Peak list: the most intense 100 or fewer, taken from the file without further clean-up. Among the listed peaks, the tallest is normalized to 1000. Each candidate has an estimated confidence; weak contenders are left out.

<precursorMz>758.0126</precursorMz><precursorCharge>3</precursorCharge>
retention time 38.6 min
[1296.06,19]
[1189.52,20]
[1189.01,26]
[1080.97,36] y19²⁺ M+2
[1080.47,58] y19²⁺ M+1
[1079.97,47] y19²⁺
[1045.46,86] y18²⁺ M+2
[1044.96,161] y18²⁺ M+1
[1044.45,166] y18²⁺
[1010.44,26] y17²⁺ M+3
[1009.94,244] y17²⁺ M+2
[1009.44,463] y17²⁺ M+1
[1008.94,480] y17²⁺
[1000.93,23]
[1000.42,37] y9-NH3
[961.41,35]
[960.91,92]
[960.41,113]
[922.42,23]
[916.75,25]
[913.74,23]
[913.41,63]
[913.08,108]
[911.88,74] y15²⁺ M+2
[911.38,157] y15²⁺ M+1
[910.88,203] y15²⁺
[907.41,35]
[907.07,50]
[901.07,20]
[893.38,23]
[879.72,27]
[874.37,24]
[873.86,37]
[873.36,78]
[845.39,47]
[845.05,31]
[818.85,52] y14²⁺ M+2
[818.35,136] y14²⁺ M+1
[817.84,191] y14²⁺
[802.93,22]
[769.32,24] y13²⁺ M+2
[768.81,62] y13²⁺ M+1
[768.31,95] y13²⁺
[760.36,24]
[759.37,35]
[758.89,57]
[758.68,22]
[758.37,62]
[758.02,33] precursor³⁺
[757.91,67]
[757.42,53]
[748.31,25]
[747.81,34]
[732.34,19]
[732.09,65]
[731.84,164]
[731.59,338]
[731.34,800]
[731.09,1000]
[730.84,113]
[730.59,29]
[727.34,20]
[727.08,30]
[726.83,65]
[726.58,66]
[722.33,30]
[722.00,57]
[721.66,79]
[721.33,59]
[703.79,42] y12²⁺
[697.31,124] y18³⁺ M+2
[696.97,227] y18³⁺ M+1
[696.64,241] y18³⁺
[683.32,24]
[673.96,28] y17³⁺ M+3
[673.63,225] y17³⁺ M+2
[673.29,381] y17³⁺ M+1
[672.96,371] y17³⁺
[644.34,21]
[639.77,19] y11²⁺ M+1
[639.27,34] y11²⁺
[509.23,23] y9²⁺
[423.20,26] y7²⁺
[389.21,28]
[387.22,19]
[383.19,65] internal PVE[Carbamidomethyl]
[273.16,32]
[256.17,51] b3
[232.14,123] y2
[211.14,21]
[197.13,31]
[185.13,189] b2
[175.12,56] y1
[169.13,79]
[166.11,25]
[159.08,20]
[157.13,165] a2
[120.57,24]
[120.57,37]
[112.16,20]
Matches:
1. LAAPVE[Carbamidomethyl]VEEMEGDNNRNDGR [90%]
Chemical formula: C90H146N30O37S; Theoretical neutral mass: 2271.0186 Da; Explained intensity: 53%; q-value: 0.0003; Source protein: Condensin complex subunit dpy-26 (dpy-26, G5EGE9); Residues: 665-684

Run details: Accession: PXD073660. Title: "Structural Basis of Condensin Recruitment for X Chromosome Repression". The biological source of the sample is Caenorhabditis elegans. Experimental condition: treatment: BS3 cross-linking; dose: 0.5 mM BS3; extract: in-gel trypsin digest of cross-linked bands. Protease used: trypsin. What were the spectra measured on? Orbitrap Ascend.